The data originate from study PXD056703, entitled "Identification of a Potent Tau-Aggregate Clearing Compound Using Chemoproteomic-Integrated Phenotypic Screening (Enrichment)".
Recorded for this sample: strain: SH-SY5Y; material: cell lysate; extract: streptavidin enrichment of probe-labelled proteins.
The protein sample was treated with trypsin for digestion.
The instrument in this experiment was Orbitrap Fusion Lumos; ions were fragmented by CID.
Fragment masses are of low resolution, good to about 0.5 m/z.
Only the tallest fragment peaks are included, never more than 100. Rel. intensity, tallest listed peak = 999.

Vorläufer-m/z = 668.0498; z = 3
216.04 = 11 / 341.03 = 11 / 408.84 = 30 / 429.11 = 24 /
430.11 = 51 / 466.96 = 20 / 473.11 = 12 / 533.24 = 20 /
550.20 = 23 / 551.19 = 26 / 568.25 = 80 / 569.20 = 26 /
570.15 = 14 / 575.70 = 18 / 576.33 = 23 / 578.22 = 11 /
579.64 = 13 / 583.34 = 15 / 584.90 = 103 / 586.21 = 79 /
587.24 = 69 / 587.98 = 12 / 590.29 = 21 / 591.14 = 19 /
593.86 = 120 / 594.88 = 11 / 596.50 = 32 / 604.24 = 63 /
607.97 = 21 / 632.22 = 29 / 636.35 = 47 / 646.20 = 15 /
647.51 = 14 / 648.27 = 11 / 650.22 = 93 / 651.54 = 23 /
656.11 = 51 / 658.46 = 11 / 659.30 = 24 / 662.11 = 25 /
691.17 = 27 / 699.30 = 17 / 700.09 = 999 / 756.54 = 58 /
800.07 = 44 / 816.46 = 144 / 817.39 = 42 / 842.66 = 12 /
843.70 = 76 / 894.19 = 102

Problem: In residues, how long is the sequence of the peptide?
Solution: It has 14 residues.

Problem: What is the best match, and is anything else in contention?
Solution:
- SQTSSIPQK(+229.16)PQTNK(+229.16) (confidence 0.99)

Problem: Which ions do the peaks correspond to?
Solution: 816.46 [y5], 408.84 [y5++], 651.54 [y7++], 700.09 [y8++], 756.54 [y9++], 800.07 [y10++], 843.70 [y11++], 894.19 [y12++], 604.24 [b6], 593.86 [b9++], 586.21 [b6-H2O], 584.90 [b9-H2O++], 817.39 [y5 isotope]

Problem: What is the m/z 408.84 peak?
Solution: The peak at m/z 408.84 is the ion y5++, which here means the last 5 residues (PQTNK), charge 2+.

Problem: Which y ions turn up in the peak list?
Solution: y5, y7, y8, y9, y10, y11 and y12.

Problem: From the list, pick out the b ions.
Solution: b6 and b9.